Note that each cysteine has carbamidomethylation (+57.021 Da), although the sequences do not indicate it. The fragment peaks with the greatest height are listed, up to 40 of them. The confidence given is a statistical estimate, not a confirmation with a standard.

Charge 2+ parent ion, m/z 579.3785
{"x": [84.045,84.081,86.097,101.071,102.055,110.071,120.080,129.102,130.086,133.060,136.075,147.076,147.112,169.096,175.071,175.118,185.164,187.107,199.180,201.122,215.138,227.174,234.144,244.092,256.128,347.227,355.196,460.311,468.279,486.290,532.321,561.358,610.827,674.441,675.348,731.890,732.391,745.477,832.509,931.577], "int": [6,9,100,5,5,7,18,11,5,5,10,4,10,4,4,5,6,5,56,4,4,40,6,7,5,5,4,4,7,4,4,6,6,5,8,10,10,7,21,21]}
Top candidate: LLVSALTLLSK - 0.99
Intensity explained: 70%
Bonds covered: 9 of 10
Source protein: Glucosamine 6-phosphate N-acetyltransferase (GNPNAT1, A0A671VEH9)
Species: Sparus aurata
Measured neutral mass: 1156.742 Da
Explained peaks:
147.112,y(1)+
234.144,y(2)+
347.227,y(3)+
460.311,y(4)+
561.358,y(5)+
674.441,y(6)+
745.477,y(7)+
832.509,y(8)+
931.577,y(9)+
227.174,b(2)+
129.102,y(1)-H2O+
130.086,y(1)-NH3+
199.180,a(2)+
169.096,int VS-H2O
187.107,int VS
201.122,int LS
215.138,int LT
84.081,imm(K-NH3)
86.097,imm(L/I)

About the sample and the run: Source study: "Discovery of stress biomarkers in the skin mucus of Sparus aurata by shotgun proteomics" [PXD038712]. The sample material stems from Sparus aurata. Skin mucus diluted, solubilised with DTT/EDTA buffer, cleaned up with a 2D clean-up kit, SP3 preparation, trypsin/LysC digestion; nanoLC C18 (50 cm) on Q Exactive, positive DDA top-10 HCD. Sample conditions: material: skin mucus; treatment: hypoxia. Enzymatic digestion was performed using trypsin. Acquired on Q Exactive.